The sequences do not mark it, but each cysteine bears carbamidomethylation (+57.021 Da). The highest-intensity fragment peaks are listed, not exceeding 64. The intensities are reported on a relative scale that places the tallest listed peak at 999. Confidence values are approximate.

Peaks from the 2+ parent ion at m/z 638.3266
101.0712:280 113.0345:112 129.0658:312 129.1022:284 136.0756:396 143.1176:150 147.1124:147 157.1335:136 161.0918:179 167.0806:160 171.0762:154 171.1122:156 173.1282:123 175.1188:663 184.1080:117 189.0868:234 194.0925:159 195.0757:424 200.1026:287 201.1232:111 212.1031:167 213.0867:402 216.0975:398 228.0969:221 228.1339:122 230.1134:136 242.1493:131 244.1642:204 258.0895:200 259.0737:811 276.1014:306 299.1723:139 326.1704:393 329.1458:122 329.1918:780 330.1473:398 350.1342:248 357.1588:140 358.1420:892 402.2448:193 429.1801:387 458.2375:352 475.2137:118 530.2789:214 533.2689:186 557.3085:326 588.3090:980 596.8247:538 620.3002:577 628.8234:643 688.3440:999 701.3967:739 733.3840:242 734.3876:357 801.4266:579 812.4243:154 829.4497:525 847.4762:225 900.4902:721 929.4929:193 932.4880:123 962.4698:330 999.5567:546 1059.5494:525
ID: TSGTQIMVEPGR
Chance of being right: 0.90
Other contenders: none in contention
Modified residues: none; Molecular formula: C52H90N16O19S; Explained intensity: 26%; Residues whose order the peaks leave open: T1-S2, G3-T4, P10-G11
Peaks accounted for: 175.1188 y1; 329.1918 y3; 458.2375 y4; 557.3085 y5; 688.3440 y6; 801.4266 y7; 929.4929 y8; 189.0868 b2; 475.2137 b5; 171.0762 b2-H2O; 228.0969 b3-H2O; 329.1458 b4-H2O; 161.0918 a2; 326.1704 VEP internal; 101.0712 imm. Q
Another precursor seems to contribute: QM[+15.9949]VAQLGENIR, charge 2, m/z 637.83; its peaks: 276.1014 b2; 402.2448 y3; 588.3090 y5; 701.3967 y6; 829.4497 y7; 900.4902 y8; 999.5567 y9

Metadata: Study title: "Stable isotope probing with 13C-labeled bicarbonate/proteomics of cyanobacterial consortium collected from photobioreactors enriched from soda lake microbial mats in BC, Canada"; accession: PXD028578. Sample conditions: organism: cyanobacterial consortium (Candidatus Phormidium alkaliphilum with heterotrophic bacteria); material: cell pellet; treatment: 13C-bicarbonate (2% 13C); setting: stirred photobioreactor, 16:8 h light:dark. Protease: trypsin. Measured on Q Exactive (HCD).